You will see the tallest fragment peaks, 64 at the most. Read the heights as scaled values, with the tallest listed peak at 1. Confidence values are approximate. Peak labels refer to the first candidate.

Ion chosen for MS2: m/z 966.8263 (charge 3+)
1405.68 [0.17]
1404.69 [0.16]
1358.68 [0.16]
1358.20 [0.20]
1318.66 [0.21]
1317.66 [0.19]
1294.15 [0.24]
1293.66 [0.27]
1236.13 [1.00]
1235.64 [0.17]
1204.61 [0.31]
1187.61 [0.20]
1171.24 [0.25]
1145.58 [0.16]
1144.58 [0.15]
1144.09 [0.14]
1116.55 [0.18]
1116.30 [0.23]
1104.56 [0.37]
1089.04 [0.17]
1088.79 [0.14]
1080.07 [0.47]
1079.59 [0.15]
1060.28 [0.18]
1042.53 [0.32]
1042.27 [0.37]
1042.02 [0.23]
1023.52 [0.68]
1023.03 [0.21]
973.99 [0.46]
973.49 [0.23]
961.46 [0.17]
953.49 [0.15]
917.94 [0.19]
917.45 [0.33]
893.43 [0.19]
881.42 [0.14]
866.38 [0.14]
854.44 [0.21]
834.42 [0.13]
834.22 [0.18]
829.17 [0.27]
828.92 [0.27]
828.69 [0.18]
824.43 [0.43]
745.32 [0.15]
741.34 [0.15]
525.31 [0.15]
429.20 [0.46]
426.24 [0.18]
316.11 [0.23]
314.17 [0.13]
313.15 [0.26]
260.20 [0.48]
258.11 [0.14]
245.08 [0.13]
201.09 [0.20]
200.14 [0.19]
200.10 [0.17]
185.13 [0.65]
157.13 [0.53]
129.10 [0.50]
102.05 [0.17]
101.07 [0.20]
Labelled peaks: {"260.20": "y2", "1317.66": "y10", "1404.69": "y11", "881.42": "y14++", "973.49": "y16++", "1023.03": "y17++", "1235.64": "y21++", "185.13": "b2", "314.17": "b3", "429.20": "b4", "741.34": "b7", "854.44": "b8", "953.49": "b9", "129.10": "y1-H2O", "157.13": "a2", "313.15": "internal PSQ", "316.11": "internal AED", "426.24": "internal PSQI", "525.31": "internal PSQIV", "101.07": "Q immonium", "102.05": "E immonium", "973.99": "y16++ iso1", "1318.66": "y10 iso1"}
Peptide matches:
1) LAEDPSQIVLADEISPDTC[Propionamide]RLWDIK (35%)

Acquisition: The sample material stems from Akkermansia muciniphila ATCC BAA-835. Experimental condition: strain: MucT (ATCC BAA-835); material: cells; medium: basal medium; treatment: vehicle control; time: 12 h. Cleavage enzyme: trypsin. Instrument: Orbitrap Exploris 480; fragmentation: HCD.